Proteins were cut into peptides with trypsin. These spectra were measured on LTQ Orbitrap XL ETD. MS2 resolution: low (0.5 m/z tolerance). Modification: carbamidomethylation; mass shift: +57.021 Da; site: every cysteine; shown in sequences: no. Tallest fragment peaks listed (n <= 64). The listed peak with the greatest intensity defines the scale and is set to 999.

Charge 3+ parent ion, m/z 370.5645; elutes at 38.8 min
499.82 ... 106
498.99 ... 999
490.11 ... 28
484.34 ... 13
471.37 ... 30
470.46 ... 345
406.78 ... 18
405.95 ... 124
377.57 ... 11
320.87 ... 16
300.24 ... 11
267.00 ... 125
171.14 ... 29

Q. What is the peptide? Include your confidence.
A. IGEGIRPLVR (firm)

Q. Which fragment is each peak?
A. 405.95 (y7²⁺), 470.46 (y8²⁺), 498.99 (y9²⁺), 171.14 (b2), 300.24 (b3), 490.11 (y9-H2O²⁺)

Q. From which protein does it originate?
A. Importin N-terminal domain-containing protein (TCDM_07317, V5BAA2), residues 73 to 82.

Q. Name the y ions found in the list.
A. y7, y8 and y9.